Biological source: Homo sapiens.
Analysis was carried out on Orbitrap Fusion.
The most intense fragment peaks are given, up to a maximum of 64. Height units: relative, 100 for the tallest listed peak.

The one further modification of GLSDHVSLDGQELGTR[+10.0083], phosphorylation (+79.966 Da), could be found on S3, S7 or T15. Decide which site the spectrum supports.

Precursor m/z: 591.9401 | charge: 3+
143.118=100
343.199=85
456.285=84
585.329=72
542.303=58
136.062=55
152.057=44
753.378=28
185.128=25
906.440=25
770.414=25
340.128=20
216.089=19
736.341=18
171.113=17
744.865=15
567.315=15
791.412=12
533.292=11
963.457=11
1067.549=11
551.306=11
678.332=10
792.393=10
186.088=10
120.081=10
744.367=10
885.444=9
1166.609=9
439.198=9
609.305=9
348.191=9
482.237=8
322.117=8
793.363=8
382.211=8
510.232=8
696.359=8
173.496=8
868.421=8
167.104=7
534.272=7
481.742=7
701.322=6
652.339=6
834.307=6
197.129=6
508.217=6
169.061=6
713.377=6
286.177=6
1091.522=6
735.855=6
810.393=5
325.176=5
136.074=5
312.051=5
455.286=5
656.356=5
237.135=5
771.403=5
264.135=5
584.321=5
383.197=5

Judged by b5 at 510.232, b6 at 609.305 and y12++ at 701.322, the fit is to S7 and not to S3. The fragment evidence, y3 at 343.199, y4 at 456.285 and y5 at 585.329, agrees with S7 but not with T15. Modified at S7: GLSDHVS[+79.9663]LDGQELGTR[+10.0083].

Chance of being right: 0.99
Fragment annotation: 143.118 [a2], 171.113 [b2], 185.128 [y1], 186.088 [GQ internal], 237.135 [HV internal], 286.177 [y2], 322.117 [SDH-H2O internal], 340.128 [SDH internal], 343.199 [y3], 348.191 [y6-H2O++], 439.198 [SDHV internal], 456.285 [y4], 482.237 [b10-H3PO4++], 510.232 [b5], 534.272 [y10-H3PO4++], 567.315 [y5-H2O], 585.329 [y5], 609.305 [b6], 652.339 [y12-H3PO4++], 678.332 [b7-H3PO4], 696.359 [y6-NH3], 701.322 [y12++], 713.377 [y6], 753.378 [y7-NH3], 770.414 [y7], 791.412 [b8-H3PO4], 793.363 [y14-H2O++], 868.421 [y8-NH3], 885.444 [y8], 906.440 [b9-H3PO4], 963.457 [b10-H3PO4], 1067.549 [y10-H3PO4], 1091.522 [b11-H3PO4], 1166.609 [y11-H3PO4]